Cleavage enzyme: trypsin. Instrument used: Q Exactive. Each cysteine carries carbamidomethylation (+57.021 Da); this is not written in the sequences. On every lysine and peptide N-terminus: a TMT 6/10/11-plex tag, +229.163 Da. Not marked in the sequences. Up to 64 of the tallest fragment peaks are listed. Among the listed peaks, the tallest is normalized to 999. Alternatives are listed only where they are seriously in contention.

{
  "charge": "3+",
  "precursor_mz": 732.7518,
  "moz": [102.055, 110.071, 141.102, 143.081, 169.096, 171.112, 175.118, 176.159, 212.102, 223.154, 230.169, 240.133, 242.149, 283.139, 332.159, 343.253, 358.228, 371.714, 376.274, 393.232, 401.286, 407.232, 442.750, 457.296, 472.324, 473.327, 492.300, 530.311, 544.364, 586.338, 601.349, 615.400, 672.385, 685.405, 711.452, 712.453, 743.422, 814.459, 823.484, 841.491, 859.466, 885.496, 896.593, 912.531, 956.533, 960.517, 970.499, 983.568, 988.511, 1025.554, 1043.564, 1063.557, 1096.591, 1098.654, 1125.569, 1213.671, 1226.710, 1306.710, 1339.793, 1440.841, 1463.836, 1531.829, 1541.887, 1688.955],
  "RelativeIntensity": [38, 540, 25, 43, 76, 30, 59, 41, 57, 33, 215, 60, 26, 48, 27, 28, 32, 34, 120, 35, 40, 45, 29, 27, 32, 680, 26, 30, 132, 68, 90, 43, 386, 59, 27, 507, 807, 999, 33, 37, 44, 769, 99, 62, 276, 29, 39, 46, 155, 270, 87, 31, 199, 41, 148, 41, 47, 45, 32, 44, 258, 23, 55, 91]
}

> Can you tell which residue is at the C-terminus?
The residue is lysine (K).

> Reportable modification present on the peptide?
No.

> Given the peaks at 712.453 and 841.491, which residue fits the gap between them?
The spacing of 129.038 matches glutamate (E), whose residue mass is 129.043.

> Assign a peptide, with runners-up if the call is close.
- SAAAAAAAAASAVAAEPAAPK: 99%

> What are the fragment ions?
- b8, 814.46
- b7, 743.42
- b9, 885.50
- y2, 473.33
- y5, 712.45
- b6, 672.39
- b10, 956.53
- b11-H2O, 1025.55
- cleaved tag, 230.17
- b12-H2O, 1096.59
- y3, 544.36
- y1, 376.27
- b5, 601.35
- b11, 1043.56
- internal PA, 169.10
- y7, 912.53
- internal PAA, 240.13
- y8, 983.57
- internal AA, 143.08
- y4, 615.40
- b13, 1213.67
- imm. E, 102.06
- y6, 841.49
- y6-H2O, 823.48
- internal AV, 171.11
- b4, 530.31
- internal AVA, 242.15
- internal PA-CO, 141.10

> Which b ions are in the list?
b4, b5, b6, b7, b8, b9, b10, b11 and b13.

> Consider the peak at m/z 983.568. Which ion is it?
At m/z 983.568 the ion is y8, which denotes the last 8 residues (AAEPAAPK), charge 1+.